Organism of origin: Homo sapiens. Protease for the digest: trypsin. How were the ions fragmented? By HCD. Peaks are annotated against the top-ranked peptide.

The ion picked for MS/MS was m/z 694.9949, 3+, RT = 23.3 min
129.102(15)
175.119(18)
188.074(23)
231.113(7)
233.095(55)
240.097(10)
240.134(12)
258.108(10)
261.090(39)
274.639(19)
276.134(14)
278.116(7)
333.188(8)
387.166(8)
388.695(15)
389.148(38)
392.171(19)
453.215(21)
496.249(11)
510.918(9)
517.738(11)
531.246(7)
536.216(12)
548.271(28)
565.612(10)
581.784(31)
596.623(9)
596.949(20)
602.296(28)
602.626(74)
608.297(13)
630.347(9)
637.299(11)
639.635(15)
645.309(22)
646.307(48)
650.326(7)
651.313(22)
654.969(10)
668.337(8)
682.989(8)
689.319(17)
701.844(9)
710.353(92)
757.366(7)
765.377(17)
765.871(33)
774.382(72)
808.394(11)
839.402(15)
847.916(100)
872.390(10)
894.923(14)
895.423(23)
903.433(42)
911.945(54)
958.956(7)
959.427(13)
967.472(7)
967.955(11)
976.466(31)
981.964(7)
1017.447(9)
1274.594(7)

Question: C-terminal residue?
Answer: Arginine, R.

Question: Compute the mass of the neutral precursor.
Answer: From (m/z − 1.00728) × 3 we get 2081.963 Da.

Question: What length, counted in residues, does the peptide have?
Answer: It has 16 residues.

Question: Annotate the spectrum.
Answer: {"y_1": 175.12, "y_3-NH3²⁺": 188.07, "a_2": 233.10, "int EQ-H2O": 240.10, "int EQ": 258.11, "b_2": 261.09, "y_4²⁺": 274.64, "int QF": 276.13, "y_6²⁺": 388.70, "b_3": 389.15, "y_3": 392.17, "y_7²⁺": 453.22, "y_8²⁺": 517.74, "y_4-NH3": 531.25, "b_4": 536.22, "y_4": 548.27, "y_13³⁺": 565.61, "y_9²⁺": 581.78, "y_14³⁺": 608.30, "y_10-H2O²⁺": 637.30, "y_10²⁺": 646.31, "y_15³⁺": 651.31, "precursor-NH3³⁺": 689.32, "y_11²⁺": 710.35, "y_12-H2O²⁺": 765.38, "y_12-NH3²⁺": 765.87, "y_12²⁺": 774.38, "y_13-NH3²⁺": 839.40, "y_13²⁺": 847.92, "y_14-NH3²⁺": 903.43, "y_14²⁺": 911.95, "y_15-NH3²⁺": 967.96, "y_15²⁺": 976.47, "y_8-NH3": 1017.45}

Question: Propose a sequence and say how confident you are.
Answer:
* MEQFQKEKEELDRGC[Carbamidomethyl]R (0.99)